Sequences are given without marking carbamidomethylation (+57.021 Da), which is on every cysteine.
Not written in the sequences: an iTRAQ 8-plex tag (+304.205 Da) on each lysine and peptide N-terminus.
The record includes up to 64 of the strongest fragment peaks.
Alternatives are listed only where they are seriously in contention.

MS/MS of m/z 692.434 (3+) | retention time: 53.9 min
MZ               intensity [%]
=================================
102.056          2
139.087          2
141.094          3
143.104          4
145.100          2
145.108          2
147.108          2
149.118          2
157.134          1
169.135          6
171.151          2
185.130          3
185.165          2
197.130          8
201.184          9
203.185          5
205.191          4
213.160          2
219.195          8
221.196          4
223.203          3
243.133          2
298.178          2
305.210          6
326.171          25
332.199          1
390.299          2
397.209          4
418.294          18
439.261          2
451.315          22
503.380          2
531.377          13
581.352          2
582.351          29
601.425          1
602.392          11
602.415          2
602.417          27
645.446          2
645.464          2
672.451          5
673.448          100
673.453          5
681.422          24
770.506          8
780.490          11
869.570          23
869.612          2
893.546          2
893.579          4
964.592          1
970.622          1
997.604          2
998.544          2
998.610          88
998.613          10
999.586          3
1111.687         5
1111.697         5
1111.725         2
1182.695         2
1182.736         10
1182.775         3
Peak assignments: {"cleaved tag": 305.21, "internal PVE": 326.17, "a1": 390.30, "internal APVE": 397.21, "b1": 418.29, "y1": 451.32, "a2": 503.38, "b2": 531.38, "y2": 582.35, "b3": 602.42, "b4": 673.45, "y3": 681.42, "b5": 770.51, "y4": 780.49, "b6": 869.57, "y5": 893.58, "a7": 970.62, "b7": 998.61, "b8": 1111.70, "b9": 1182.74}
Leading candidate: ILAAPVELALVVMK
Est. probability: 0.99
Lower-ranked matches: none close
Modifications: only the fixed ones
Elemental formula: C83[13C]14H171N21[15N]2O23S
Matched intensity: 44%
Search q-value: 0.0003
Organism: Felis catus
Neutral mass: 2074.280 Da
Order not fixed by the main ion series: none

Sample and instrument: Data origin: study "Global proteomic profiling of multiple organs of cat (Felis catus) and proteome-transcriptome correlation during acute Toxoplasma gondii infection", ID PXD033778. The biological material was derived from Felis catus. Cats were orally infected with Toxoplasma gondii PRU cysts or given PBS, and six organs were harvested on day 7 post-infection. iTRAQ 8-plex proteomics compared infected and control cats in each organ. The sample: time: 7 days post-infection. The digestion used trypsin. Analysis was carried out on TripleTOF 5600.